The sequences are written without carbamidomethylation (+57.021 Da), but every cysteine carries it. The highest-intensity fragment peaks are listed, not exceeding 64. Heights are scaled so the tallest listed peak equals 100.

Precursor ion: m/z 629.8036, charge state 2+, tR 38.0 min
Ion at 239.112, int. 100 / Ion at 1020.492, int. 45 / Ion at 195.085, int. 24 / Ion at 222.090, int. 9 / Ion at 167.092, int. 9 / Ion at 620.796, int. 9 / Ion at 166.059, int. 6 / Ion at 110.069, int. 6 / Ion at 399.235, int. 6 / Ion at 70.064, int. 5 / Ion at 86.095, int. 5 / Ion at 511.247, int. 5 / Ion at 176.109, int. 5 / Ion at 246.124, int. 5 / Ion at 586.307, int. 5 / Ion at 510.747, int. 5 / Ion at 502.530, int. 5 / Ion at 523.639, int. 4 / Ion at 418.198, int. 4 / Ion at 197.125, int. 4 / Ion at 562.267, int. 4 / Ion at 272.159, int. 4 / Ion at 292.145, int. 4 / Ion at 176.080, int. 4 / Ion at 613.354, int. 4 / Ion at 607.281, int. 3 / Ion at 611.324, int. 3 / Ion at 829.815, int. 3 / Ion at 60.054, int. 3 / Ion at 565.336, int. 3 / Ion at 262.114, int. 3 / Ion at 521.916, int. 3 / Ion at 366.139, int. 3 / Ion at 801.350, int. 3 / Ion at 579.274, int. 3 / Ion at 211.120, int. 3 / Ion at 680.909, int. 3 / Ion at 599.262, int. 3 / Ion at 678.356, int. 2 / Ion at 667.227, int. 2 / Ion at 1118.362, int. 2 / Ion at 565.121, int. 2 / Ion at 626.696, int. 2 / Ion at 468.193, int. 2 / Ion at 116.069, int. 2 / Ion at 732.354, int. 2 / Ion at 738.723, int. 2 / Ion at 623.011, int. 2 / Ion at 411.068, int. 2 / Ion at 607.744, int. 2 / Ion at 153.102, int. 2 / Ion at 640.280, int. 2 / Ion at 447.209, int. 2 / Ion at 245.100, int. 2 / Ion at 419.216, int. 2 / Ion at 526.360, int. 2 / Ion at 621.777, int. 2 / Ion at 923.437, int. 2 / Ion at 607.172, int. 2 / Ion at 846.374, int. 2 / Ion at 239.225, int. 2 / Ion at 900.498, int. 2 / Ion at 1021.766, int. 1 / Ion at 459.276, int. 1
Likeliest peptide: THPMNFLNER, secure, 98%
PTMs: none | Molecular formula: C54H83N17O16S | Theoretical neutral mass: 1257.5924 Da | Share of listed intensity explained: 53% | Backbone bonds with an ion: 5 of 9 | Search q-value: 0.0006 | Order taken from the database: M4-N5, F6-L7, N8-R10
Assigned peaks:
Ion at 239.112, int. 100 <b2> / Ion at 1020.492, int. 45 <y8> / Ion at 195.085, int. 24 <?> / Ion at 222.090, int. 9 <?> / Ion at 167.092, int. 9 <?> / Ion at 620.796, int. 9 <precursor-H2O++> / Ion at 166.059, int. 6 <?> / Ion at 110.069, int. 6 <imm H> / Ion at 399.235, int. 6 <?> / Ion at 70.064, int. 5 <imm P> / Ion at 86.095, int. 5 <imm L/I> / Ion at 511.247, int. 5 <y8++ isotope> / Ion at 176.109, int. 5 <?> / Ion at 246.124, int. 5 <?> / Ion at 586.307, int. 5 <?> / Ion at 510.747, int. 5 <y8++> / Ion at 502.530, int. 5 <?> / Ion at 523.639, int. 4 <?> / Ion at 418.198, int. 4 <y3> / Ion at 197.125, int. 4 <?> / Ion at 562.267, int. 4 <?> / Ion at 272.159, int. 4 <?> / Ion at 292.145, int. 4 <?> / Ion at 176.080, int. 4 <?> / Ion at 613.354, int. 4 <?> / Ion at 607.281, int. 3 <?> / Ion at 611.324, int. 3 <?> / Ion at 829.815, int. 3 <?> / Ion at 60.054, int. 3 <?> / Ion at 565.336, int. 3 <?> / Ion at 262.114, int. 3 <?> / Ion at 521.916, int. 3 <?> / Ion at 366.139, int. 3 <?> / Ion at 801.350, int. 3 <?> / Ion at 579.274, int. 3 <y9++> / Ion at 211.120, int. 3 <a2> / Ion at 680.909, int. 3 <?> / Ion at 599.262, int. 3 <?> / Ion at 678.356, int. 2 <y5> / Ion at 667.227, int. 2 <?> / Ion at 1118.362, int. 2 <?> / Ion at 565.121, int. 2 <?> / Ion at 626.696, int. 2 <?> / Ion at 468.193, int. 2 <?> / Ion at 116.069, int. 2 <?> / Ion at 732.354, int. 2 <?> / Ion at 738.723, int. 2 <?> / Ion at 623.011, int. 2 <?> / Ion at 411.068, int. 2 <?> / Ion at 607.744, int. 2 <?> / Ion at 153.102, int. 2 <?> / Ion at 640.280, int. 2 <?> / Ion at 447.209, int. 2 <?> / Ion at 245.100, int. 2 <?> / Ion at 419.216, int. 2 <?> / Ion at 526.360, int. 2 <?> / Ion at 621.777, int. 2 <?> / Ion at 923.437, int. 2 <y7> / Ion at 607.172, int. 2 <?> / Ion at 846.374, int. 2 <?> / Ion at 239.225, int. 2 <?> / Ion at 900.498, int. 2 <?> / Ion at 1021.766, int. 1 <?> / Ion at 459.276, int. 1 <?>

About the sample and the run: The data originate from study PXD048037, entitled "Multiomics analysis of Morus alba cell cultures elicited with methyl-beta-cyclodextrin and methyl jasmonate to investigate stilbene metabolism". Sampled organism(s): Morus alba. The sample: material: suspension culture cells; extract: total protein, phenol extraction, tryptic digest; time: 24 h. The protein sample was treated with trypsin for digestion. Spectra from 6550 iFunnel Q-TOF LC/MS, fragmentation method CID.